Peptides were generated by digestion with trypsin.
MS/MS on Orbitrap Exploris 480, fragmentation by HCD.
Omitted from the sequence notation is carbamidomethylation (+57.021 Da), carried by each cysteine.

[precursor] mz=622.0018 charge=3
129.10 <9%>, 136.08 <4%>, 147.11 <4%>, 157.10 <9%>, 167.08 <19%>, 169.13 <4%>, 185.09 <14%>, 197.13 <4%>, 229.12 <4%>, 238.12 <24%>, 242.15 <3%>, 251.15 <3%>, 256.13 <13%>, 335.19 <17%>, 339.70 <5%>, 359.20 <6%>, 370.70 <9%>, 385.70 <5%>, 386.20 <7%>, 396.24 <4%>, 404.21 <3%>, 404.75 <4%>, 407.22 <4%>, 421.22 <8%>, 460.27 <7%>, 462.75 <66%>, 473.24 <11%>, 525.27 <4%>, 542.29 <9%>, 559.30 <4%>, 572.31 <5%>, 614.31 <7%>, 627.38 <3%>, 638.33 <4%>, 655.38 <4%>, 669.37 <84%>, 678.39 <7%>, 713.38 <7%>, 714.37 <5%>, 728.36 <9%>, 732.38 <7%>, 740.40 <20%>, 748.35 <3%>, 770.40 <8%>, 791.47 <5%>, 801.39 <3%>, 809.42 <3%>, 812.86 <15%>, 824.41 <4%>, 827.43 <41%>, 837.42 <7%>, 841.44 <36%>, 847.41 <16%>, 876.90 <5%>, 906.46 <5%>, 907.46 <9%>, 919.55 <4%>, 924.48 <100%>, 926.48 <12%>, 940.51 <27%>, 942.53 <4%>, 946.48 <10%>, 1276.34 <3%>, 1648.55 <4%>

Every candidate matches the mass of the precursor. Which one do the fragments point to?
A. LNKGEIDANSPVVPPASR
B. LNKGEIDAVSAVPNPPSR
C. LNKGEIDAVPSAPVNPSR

The answer is LNKGEIDAVPSAPVNPSR, option C. For the b and y ions, the match counts are 7 for A, 10 for B and 16 for C.

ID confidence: 99%
Ions assigned: y9 at 924.48 | y6 at 669.37 | y9++ at 462.75 | y8 at 827.43 | b8 at 841.44 | b9 at 940.51 | internal PSA-H2O at 238.12 | y7 at 740.40 | internal PS-H2O at 167.08 | y6++ at 335.19 | internal PS at 185.09 | internal PSA at 256.13 | y4 at 473.24 | b5 at 542.29 | y7++ at 370.70 | internal PS-CO at 157.10 | y9-NH3 at 907.46 | b7 at 770.40 | b8++ at 421.22 | y3 at 359.20 | y5 at 572.31 | b7++ at 385.70 | internal VP-CO at 169.13 | internal VP at 197.13 | b13-NH3++ at 638.33 | b8-NH3 at 824.41 | internal ID at 229.12 | y8-H2O at 809.42